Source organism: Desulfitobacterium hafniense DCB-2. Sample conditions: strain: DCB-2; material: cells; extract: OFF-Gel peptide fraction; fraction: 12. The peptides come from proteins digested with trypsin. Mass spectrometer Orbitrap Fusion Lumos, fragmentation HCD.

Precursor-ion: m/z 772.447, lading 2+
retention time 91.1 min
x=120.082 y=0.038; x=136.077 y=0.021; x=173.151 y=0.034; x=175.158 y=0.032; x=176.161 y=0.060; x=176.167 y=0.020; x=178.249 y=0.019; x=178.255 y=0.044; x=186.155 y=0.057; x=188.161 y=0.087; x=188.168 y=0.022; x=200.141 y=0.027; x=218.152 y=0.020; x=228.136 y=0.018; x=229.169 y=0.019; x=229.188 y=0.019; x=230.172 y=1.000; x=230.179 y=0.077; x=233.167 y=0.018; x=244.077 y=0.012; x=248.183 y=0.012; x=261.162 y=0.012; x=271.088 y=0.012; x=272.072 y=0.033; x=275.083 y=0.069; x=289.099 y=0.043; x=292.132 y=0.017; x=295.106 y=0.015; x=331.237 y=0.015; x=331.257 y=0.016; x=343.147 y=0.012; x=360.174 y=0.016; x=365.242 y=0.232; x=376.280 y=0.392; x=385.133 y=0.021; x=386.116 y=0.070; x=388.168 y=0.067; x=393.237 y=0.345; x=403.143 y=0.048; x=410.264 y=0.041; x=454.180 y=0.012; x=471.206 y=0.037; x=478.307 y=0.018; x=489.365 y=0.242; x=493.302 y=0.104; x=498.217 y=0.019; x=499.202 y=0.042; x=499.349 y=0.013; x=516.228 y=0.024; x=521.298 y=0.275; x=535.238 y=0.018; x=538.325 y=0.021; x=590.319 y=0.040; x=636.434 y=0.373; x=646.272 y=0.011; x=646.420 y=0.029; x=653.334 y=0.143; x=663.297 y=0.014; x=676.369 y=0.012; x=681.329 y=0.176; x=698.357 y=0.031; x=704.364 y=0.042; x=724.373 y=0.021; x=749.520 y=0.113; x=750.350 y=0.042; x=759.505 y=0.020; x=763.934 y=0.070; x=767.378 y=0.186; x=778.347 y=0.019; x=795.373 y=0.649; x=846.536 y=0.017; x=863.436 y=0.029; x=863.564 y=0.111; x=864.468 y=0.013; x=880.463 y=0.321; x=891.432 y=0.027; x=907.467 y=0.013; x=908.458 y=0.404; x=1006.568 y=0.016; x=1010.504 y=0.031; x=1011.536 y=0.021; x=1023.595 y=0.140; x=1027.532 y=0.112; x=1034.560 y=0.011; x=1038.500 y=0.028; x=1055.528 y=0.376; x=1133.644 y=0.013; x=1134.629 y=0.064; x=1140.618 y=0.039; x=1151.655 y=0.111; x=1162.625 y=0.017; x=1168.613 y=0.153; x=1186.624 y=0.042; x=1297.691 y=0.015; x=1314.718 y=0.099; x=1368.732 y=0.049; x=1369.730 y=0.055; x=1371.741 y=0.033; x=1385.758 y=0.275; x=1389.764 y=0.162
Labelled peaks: {"y1": 376.280, "y2": 489.365, "y3": 636.434, "y4": 749.520, "y5": 863.564, "y6": 1023.595, "y7": 1151.655, "b1": 393.237, "b2": 521.298, "b3": 681.329, "b4": 795.373, "b5": 908.458, "b6": 1055.528, "b7": 1168.613, "y5-17": 846.536, "y6-17": 1006.568, "y7-17": 1134.629, "b4-17": 778.347, "b5-17": 891.432, "b6-17": 1038.500, "a1": 365.242, "a2": 493.302, "a3": 653.334, "a4": 767.378, "a5": 880.463, "a6": 1027.532, "a7": 1140.618, "parent-17^2+": 763.934, "internal-NI-28": 200.141, "internal-NI": 228.136, "internal-IF-28": 233.167, "internal-IF": 261.162, "internal-C(cam)N": 275.083, "internal-QC(cam)": 289.099, "internal-C(cam)NI": 388.168, "internal-QC(cam)N": 403.143, "internal-QC(cam)NI": 516.228, "internal-C(cam)NIF": 535.238, "immonium F": 120.082, "immonium Y": 136.077, "cleaved tag": 230.172}
Potential peptides:
1. (tmt)-YQC(cam)NIFLK(tmt): 0.99
PTMs: a TMT 6/10/11-plex tag on the N-terminus, carbamidomethylation on C3 and a TMT 6/10/11-plex tag on K8; Calculated mass: 1542.8634 Da; Bonds covered: 7 of 7; Protein match: L-threonine dehydratase (ilvA, B8FYH6); Taxon: Desulfitobacterium hafniense; Order taken from the database: none